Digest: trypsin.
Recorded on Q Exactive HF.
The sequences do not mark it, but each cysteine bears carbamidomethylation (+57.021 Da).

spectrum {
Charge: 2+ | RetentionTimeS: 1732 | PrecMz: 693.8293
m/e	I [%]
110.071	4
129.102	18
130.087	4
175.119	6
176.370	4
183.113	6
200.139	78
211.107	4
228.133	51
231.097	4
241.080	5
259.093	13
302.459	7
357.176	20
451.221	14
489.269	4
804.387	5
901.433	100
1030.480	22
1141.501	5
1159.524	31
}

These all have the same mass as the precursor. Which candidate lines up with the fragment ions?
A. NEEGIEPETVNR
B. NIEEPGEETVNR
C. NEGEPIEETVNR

Selected: B, NIEEPGEETVNR.

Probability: 99%
Fragment matches: 175.119 -> y1, 804.387 -> y7, 901.433 -> y8, 451.221 -> y8 2+, 1030.480 -> y9, 1159.524 -> y10, 228.133 -> b2, 357.176 -> b3, 1141.501 -> y10-H2O, 211.107 -> b2-NH3, 200.139 -> a2, 231.097 -> ET internal, 241.080 -> EE-H2O internal, 259.093 -> EE internal